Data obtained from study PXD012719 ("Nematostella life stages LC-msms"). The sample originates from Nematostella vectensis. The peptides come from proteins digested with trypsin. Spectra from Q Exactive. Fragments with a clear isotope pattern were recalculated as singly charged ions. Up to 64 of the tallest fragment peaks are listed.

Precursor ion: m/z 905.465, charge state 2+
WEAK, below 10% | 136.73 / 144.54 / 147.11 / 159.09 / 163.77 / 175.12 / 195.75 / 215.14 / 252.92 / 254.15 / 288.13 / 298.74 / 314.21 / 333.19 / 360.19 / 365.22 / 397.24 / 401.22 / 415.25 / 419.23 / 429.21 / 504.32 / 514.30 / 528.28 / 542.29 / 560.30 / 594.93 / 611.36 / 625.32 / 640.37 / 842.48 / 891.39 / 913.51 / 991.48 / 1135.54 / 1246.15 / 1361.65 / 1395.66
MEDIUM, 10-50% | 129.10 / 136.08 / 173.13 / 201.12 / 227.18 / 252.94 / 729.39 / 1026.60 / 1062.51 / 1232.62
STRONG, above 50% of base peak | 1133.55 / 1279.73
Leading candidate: SILTYVAAYYHYFAK - 99%
Modifications: none
Intensity explained: 48%
Bond coverage: 10 of 14
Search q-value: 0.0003
Precursor neutral mass: 1808.915 Da
Order taken from the database: S1-I2, Y9-H11, F13-A14
Fragment ions:
mz,ion
129.10,y1-H2O
136.08,imm(Y)
147.11,y1
173.13,a2
201.12,b2
215.14,int. LT
227.18,int. IL
314.21,b3
365.22,y3
397.24,b4-H2O
415.25,b4
528.28,y4
560.30,b5-H2O
991.48,y7
1062.51,y8
1133.55,y9
1232.62,y10
1395.66,y11